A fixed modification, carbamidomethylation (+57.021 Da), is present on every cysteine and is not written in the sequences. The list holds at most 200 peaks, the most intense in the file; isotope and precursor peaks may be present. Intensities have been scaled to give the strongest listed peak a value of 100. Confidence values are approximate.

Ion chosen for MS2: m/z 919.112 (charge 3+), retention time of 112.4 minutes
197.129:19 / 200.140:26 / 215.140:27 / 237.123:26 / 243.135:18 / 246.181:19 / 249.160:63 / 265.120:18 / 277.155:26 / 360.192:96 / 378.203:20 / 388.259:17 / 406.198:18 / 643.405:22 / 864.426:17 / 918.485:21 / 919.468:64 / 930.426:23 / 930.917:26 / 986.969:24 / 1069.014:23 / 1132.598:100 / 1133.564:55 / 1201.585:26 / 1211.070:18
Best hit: ITYLEYLDEMTNHPNYDAALAAVK
ID confidence: probable, 90%
Competing matches: none
Modifications: none
Calculated mass: 2754.3211 Da
Share of listed intensity explained: 68%
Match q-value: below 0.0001
Order taken from the database: I1-T2, L4-Y6, D8-H13, P14-D17, A18-L20, V23-K24
Explained peaks: b2-H2O 197.129, b2 215.140, int TY-CO 237.123, int LE 243.135, y2 246.181, int YL-CO 249.160, int TY 265.120, int YL 277.155, b3-H2O 360.192, b3 378.203, y4 388.259, int YLE 406.198, y7 643.405, y17++ 930.426, y18++ 986.969, y11 1132.598, b21-H2O++ 1211.070

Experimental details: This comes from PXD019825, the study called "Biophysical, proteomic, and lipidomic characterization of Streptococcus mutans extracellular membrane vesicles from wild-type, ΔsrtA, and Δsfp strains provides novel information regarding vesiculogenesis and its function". The biological source of the sample is Streptococcus mutans serotype C. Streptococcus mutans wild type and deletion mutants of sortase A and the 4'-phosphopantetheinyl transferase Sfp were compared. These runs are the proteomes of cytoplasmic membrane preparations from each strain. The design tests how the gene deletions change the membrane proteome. Sample details: material: cytoplasmic membrane; medium: Terleckyj defined medium; genotype: srtA deletion. Proteins were cut into peptides with trypsin. The mass spectrometer used for acquisition was Q Exactive HF.